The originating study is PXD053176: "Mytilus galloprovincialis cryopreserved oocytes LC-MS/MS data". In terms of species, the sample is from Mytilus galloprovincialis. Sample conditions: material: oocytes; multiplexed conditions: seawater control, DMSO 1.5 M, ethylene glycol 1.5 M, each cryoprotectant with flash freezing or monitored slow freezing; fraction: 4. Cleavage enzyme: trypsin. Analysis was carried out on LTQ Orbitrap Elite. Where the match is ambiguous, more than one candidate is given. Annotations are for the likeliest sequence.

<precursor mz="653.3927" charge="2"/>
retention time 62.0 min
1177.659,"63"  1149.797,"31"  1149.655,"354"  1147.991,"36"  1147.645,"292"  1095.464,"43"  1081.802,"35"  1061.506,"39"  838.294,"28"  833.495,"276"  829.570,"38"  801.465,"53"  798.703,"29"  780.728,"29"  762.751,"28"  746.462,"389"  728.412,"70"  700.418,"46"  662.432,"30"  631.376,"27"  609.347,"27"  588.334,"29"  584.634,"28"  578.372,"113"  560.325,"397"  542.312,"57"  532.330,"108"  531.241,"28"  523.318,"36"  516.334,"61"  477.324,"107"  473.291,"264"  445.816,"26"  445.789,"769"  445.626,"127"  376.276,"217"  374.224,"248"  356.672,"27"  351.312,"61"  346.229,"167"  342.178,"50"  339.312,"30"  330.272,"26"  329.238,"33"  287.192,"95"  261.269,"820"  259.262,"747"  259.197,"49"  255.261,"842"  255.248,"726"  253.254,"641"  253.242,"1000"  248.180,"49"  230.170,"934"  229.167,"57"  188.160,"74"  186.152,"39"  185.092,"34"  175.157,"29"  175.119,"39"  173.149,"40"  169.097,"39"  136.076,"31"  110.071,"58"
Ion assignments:
ion	m/z
y(1) +K[TMT6plex]	376.276
y(2) +T	477.324
y(3) +T	578.372
y(5) +PA	746.462
y(6) +S	833.495
b(1) +[TMT6plex]-G	287.192
b(2) +S	374.224
b(3) +V	473.291
b(4) +S	560.325
b(6) +PA	728.412
b(4)-H2O	542.312
a(1)	259.197
a(2)	346.229
a(4)	532.330
a(6)	700.418
whole tag	230.170
Assignment: [TMT6plex]-GSVSPATTK[TMT6plex]
Confidence in the match: near certain, 99%
Theoretical neutral mass: 1304.7706 Da; Mass error: +0.2 ppm; Matched intensity: 31%; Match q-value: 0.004; From protein: Aldehyde dehydrogenase domain-containing protein (MGAL_10B070901, A0A8B6EUV2); Specificity: one end was not made by the enzyme; Order not fixed by the main ion series: P5-A6